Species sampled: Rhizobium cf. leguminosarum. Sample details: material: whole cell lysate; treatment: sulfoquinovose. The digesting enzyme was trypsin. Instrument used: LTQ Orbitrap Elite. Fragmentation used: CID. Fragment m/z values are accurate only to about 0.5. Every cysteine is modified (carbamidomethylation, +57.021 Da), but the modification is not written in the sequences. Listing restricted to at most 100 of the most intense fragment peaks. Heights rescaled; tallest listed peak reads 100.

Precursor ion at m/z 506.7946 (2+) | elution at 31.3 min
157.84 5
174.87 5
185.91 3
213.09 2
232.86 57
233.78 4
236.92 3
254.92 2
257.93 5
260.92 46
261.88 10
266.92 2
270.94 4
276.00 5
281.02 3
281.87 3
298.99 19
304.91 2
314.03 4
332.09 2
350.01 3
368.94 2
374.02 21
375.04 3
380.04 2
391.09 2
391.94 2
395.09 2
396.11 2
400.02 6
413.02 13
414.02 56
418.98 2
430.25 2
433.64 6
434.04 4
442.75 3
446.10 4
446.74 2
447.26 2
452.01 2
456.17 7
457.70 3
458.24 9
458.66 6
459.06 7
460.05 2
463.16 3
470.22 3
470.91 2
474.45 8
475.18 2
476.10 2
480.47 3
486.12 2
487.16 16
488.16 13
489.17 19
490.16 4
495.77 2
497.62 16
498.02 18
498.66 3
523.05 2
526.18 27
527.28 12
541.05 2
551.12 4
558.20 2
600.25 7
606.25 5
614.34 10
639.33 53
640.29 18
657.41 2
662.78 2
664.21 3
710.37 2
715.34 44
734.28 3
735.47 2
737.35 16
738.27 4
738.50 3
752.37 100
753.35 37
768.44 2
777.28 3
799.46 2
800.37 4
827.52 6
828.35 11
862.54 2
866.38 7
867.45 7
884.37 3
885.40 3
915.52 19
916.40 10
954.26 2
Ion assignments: 276.00 = y2 +EK, 413.02 = y3 +H, 526.18 = y4 +I, 639.33 = y5 +L, 752.37 = y6 +I, 915.52 = y7 +Y, 458.24 = y7(2+), 260.92 = b2 +PY, 374.02 = b3 +I, 487.16 = b4 +L, 600.25 = b5 +I, 737.35 = b6 +H, 866.38 = b7 +E, 395.09 = y3-18, 734.28 = y6-18, 232.86 = a2, 498.02 = precursor-18(2+), 375.04 = b3 13C, 527.28 = y4 13C, 640.29 = y5 13C, 735.47 = y6-18 13C, 738.27 = b6 13C, 753.35 = y6 13C, 916.40 = y7 13C
Candidates, best first:
* PYILIHEK (50%)
* PYILLHEK (50%)
I/L variants: identical fragment masses.
Neutral mass: 1011.575 Da